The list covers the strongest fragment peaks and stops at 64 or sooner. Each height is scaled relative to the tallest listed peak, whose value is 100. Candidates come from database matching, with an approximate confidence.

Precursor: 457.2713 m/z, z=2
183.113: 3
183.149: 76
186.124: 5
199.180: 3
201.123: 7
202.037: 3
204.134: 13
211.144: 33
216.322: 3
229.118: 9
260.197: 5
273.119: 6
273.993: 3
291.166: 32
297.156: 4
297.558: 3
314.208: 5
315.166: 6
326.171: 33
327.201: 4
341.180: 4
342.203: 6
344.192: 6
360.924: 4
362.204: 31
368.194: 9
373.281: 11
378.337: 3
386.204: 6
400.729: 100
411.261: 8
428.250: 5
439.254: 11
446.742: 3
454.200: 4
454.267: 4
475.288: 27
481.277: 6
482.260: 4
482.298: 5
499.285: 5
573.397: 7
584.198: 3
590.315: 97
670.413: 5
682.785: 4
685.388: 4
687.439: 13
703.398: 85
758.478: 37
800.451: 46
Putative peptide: LPLDIASGK, 0.99
Modified residues: none
Elemental formula: C41H72N10O13
Error: +0.0 ppm
Backbone bonds with an ion: 7 of 8
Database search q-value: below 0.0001
Species: Chlorobaculum tepidum
Neutral mass: 912.528 Da
Order taken from the database: G8-K9
Labelled peaks:
  400.729 y8 2+
  590.315 y6
  703.398 y7
  183.149 a2
  800.451 y8
  211.144 b2
  326.171 int(PLD)
  291.166 y3
  362.204 y4
  475.288 y5
  204.134 y2
  439.254 b4
  229.118 int(LD)
  411.261 a4
  201.123 int(LD-CO)
  344.192 y4-H2O
  342.203 int(LDI)
  186.124 y2-H2O
  685.388 y7-H2O
Probably co-isolated: GVANSILIK, charge 2, m/z 457.79; its peaks: y2 260.197, y3 373.281, y5 573.397, y6 687.439, y7 758.478

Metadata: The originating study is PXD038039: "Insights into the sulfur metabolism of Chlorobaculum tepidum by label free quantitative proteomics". The sample under study is from Chlorobaculum tepidum TLS. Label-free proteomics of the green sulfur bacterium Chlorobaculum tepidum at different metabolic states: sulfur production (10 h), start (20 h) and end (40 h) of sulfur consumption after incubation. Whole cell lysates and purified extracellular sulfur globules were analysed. Sample conditions: material: whole cell lysate; time: 40 hours post incubation. The enzyme used for digestion was trypsin. The peptide ions were fragmented by HCD.